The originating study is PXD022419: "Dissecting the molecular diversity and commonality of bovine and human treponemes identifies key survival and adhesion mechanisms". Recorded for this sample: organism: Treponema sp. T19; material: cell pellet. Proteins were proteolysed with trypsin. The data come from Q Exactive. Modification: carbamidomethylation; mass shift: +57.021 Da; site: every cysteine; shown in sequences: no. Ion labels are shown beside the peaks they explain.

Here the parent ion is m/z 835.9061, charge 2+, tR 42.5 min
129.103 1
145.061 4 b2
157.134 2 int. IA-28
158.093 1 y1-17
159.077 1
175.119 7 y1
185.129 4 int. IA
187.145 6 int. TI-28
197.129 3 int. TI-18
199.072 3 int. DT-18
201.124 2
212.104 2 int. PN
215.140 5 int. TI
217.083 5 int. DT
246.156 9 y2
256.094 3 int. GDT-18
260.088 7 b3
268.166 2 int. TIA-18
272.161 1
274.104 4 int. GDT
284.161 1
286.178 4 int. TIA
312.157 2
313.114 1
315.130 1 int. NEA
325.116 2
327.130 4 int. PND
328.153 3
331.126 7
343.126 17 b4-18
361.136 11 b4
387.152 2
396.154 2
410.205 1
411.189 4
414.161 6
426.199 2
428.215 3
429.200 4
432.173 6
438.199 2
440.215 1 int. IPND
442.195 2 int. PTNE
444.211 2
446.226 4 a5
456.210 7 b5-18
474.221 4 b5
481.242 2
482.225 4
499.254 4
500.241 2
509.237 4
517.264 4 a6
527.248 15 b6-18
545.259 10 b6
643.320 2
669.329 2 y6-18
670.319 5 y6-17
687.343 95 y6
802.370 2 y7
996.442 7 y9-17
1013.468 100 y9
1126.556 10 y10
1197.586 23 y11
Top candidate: SGDTIAIPNDPTNEAR (0.99)
Modifications: none
Calculated mass: 1669.7907 Da
Mass error: +4.1 ppm
Explained intensity: 85%
Bond coverage: 10 of 15
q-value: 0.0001
Source protein: Lipoprotein (HMPREF9195_02372, A0AA87NN64)
Observed mass: 1669.798 Da
Residues the ladder does not order: S1-G2, P8-N9, P11-E14